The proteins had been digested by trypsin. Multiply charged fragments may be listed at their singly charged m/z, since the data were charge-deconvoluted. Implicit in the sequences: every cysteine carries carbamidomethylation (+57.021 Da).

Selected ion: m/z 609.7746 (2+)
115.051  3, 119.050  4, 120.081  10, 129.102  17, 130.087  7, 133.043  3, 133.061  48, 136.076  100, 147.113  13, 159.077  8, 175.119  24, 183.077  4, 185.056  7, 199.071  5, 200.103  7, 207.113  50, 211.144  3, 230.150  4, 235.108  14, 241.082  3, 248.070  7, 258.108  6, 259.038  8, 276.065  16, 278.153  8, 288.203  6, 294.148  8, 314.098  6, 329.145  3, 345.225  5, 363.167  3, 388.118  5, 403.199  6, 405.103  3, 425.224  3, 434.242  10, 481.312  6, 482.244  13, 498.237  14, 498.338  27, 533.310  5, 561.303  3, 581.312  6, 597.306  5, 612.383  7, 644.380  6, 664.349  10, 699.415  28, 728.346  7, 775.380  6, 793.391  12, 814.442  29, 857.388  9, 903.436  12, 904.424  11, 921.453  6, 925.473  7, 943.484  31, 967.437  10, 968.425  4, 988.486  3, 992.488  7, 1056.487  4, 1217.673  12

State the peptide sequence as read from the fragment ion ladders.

A neutral mass of 1217.535 Da follows from the precursor at m/z 609.7746 with charge 2+.

The y ions, taken from the C-terminus, build up from water plus a proton (19.018):
y1 175.119: +156.101 = R
y2 288.203: +113.084 = L/I
y4 498.338: +210.135 = a gap, perhaps L/I + P
y5 612.383: +114.045 = N
y6 699.415: +87.032 = S
y7 814.442: +115.027 = D
y8 943.484: +129.042 = E
Delta mass, final y ion to intact peptide (MH+): 275.06 = a gap, perhaps C(+57.02) + D

b series (read from the N-terminus; start 1.007, a proton):
b2 276.065: +275.058 = a gap, perhaps C(+57.02) + D
b3 405.103: +129.038 = E

From these steps alone: [gap 275.058]EDSN[gap 210.135]LR. L stands for leucine or isoleucine, which have the same mass.

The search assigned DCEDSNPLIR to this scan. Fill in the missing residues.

Gap 275.058 -> DC(+57.02) (275.058)
Gap 210.135 -> PL (210.137)
Peptide mass: 1217.535 Da (calculated).

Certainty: 0.99
Peak labels:
ion	m/z
Imm-C(cam)	133.043
y1	175.119
a2	248.070
b2	276.065
y2	288.203
b3	405.103
y4-NH3	481.312
y4	498.338
y5	612.383
y6	699.415
y7	814.442
y8-H2O	925.473
y8	943.484